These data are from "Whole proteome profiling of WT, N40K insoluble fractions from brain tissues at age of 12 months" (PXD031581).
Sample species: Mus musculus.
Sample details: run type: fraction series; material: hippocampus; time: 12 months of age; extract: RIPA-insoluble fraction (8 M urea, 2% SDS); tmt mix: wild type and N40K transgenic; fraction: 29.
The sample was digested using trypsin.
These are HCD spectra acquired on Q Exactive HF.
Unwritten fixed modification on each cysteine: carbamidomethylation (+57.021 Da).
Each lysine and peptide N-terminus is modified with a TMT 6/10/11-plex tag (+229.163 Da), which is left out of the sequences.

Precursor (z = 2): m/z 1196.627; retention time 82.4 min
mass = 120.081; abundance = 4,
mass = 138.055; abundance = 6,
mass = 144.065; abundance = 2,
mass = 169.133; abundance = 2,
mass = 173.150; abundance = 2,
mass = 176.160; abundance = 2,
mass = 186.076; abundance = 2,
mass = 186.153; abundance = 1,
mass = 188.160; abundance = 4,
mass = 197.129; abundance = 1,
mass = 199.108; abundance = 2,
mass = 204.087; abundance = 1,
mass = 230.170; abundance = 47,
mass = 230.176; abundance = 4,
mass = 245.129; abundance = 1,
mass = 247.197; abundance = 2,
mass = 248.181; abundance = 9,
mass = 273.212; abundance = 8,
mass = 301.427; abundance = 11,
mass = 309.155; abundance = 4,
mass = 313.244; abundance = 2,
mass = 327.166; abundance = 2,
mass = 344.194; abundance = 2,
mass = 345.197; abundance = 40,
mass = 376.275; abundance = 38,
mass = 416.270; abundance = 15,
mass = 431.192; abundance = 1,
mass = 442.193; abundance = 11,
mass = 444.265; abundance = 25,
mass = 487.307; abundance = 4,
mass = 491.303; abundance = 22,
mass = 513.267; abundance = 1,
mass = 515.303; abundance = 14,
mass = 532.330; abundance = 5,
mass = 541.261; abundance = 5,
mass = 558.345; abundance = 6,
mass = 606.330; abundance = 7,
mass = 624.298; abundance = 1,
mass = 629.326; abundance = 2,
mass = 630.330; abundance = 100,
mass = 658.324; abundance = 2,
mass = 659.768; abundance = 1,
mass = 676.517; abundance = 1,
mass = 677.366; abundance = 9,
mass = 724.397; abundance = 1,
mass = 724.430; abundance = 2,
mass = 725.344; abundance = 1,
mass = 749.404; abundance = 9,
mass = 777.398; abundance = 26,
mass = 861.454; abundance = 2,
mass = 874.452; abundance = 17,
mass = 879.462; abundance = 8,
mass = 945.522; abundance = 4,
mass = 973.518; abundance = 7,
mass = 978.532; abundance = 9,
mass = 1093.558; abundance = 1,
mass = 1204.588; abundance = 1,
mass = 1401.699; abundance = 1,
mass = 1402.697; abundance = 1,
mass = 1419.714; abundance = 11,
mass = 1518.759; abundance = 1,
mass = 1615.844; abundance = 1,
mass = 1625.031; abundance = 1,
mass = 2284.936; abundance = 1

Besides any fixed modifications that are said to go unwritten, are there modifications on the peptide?
No, none.

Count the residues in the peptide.
It has 18 residues.

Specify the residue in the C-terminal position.
Residue: lysine (K).

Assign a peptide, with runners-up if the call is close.
1. DVADFPVPTQDVTTADDK (prob. 90%)

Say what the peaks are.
{"immonium F": 120.081, "int(PV-CO)": 169.133, "int(PV)": 197.129, "int(PT)": 199.108, "tag ion": 230.170, "int(FP)": 245.129, "int(PTQ-H2O)": 309.155, "int(PTQ)": 327.166, "b1": 345.197, "y1": 376.275, "a2": 416.270, "int(ADFP)": 431.192, "int(PTQD)": 442.193, "b2": 444.265, "a3": 487.307, "y2": 491.303, "b3": 515.303, "int(PTQDV)": 541.261, "y3": 606.330, "b4": 630.330, "y4": 677.366, "a5": 749.404, "b5": 777.398, "y6-H2O": 861.454, "b6": 874.452, "y6": 879.462, "a7": 945.522, "b7": 973.518, "y7": 978.532, "y8": 1093.558, "y9-NH3": 1204.588, "y11-H2O": 1401.699, "y11-NH3": 1402.697, "y11": 1419.714, "y13": 1615.844}

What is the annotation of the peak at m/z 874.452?
m/z 874.452, ion b6, the first 6 residues (DVADFP), charge 1+.